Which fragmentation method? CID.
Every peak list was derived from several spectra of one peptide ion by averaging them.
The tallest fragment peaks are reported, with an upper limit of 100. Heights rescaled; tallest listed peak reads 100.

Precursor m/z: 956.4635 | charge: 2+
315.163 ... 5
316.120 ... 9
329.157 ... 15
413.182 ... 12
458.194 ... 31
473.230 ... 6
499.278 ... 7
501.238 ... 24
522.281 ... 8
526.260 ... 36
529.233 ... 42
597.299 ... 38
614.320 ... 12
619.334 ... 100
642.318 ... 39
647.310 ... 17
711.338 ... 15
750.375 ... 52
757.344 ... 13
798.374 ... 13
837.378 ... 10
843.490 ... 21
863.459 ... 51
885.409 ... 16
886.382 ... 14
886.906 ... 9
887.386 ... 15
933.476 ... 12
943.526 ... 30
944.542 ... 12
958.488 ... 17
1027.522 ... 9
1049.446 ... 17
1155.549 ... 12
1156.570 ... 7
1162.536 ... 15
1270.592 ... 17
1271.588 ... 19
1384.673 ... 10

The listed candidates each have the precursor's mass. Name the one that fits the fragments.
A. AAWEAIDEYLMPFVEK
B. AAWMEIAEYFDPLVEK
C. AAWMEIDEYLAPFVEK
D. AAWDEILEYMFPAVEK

The answer is AAWEAIDEYLMPFVEK, option A. In terms of matched b and y ions, the counts are 15 for A, 2 for B, 4 for C and 2 for D.

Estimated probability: 0.99
Annotation: 316.120 -> int(WE), 329.157 -> b3, 458.194 -> b4, 473.230 -> int(PFVE), 501.238 -> a5, 522.281 -> y4, 529.233 -> b5, 614.320 -> a6, 619.334 -> y5, 642.318 -> b6, 750.375 -> y6, 757.344 -> b7, 863.459 -> y7, 885.409 -> y14++, 886.382 -> b8, 887.386 -> b8 isotope, 1049.446 -> b9, 1155.549 -> y9, 1156.570 -> y9 isotope, 1162.536 -> b10, 1270.592 -> y10, 1271.588 -> y10 isotope